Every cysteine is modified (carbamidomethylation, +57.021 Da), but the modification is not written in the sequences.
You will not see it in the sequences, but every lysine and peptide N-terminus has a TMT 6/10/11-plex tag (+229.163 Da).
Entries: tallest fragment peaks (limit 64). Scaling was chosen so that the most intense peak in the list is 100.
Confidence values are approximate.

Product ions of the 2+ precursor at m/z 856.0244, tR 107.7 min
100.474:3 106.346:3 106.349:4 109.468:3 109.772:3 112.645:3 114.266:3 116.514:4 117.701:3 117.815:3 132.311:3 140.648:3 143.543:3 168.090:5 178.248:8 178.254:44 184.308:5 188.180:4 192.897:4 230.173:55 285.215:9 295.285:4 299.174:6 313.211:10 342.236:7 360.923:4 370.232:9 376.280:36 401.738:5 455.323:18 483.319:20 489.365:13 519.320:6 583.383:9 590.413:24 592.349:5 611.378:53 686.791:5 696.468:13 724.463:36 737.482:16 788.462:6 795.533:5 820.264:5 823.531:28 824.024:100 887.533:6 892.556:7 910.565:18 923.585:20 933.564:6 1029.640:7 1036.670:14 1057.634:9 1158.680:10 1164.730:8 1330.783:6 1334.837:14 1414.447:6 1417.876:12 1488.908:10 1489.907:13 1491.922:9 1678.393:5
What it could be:
- M(ox)GLQIVSFTIK, very strong
Mods: oxidation on M1 | Mass error: +10.9 ppm | Matched intensity: 63% | Bonds covered: 9 of 10 | Protein: Band 7 protein (Dhaf_3314, B8G2I2) | Protein positions: 176-186 | Organism: Desulfitobacterium hafniense | Precursor neutral mass: 1710.034 Da | Residues the ladder does not order: G2-L3
Peak identities:
376.280	y1
489.365	y2
590.413	y3
737.482	y4
923.585	y6
1036.670	y7
1164.730	y8
1334.837	y10
788.462	b5
887.533	b6
370.232	b2-CH4SO
483.319	b3-CH4SO
611.378	b4-CH4SO
724.463	b5-CH4SO
823.531	b6-CH4SO
910.565	b7-CH4SO
1057.634	b8-CH4SO
1158.680	b9-CH4SO
519.320	a3
824.024	parent-CH4SO++
299.174	int GLQ
230.173	tag ion

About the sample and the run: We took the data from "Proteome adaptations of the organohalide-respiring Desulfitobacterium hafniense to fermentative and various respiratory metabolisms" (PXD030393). Species of origin: Desulfitobacterium hafniense DCB-2. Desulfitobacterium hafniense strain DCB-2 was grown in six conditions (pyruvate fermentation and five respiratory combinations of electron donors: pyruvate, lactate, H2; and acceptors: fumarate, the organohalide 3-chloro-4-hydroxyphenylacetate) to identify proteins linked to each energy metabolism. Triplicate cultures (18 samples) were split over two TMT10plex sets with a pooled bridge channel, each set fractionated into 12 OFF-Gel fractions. The sample: strain: DCB-2; material: cells; extract: OFF-Gel peptide fraction; fraction: 12. Enzyme used for proteolysis: trypsin. The spectra come from Orbitrap Fusion Lumos, and fragmentation was by HCD.